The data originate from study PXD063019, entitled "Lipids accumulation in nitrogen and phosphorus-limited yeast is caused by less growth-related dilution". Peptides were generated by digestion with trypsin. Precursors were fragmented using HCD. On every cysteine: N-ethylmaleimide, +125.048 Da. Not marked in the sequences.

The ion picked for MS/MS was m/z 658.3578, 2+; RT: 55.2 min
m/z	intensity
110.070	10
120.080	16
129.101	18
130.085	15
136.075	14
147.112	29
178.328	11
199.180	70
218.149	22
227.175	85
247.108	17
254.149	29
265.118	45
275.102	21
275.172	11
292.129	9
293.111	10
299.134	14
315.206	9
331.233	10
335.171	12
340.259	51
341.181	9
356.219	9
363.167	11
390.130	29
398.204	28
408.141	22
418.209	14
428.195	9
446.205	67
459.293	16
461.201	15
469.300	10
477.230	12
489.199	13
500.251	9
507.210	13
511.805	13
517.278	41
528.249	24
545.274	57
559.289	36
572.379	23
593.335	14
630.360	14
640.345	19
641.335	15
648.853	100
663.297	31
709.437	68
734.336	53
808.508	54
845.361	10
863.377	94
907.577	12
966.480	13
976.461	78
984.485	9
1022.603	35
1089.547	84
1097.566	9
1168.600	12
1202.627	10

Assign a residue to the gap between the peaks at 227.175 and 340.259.
The gap is 113.084, which matches leucine or isoleucine (L/I), residue mass 113.084.

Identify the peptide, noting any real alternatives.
{"ILLIEAGESDQK": "99%"}

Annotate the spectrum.
863.377 → y8
227.175 → b2
1089.547 → y10
976.461 → y9
199.180 → a2
545.274 → y10(2+)
734.336 → y7
340.259 → b3
663.297 → y6
147.112 → y1
129.101 → y1-H2O
130.085 → y1-NH3
477.230 → y4
275.172 → y2
1202.627 → y11
469.300 → LLIE internal
845.361 → y8-H2O
356.219 → LIE internal
Likely also present: EYDVVHLQLAK [z=2] - y2 218.149, b2 293.111, y3 331.233, b3 408.141, y4 459.293, b4 507.210, y5 572.379, y6 709.437, y7 808.508, y8 907.577, b8 984.485, y9 1022.603, b9 1097.566, b10 1168.600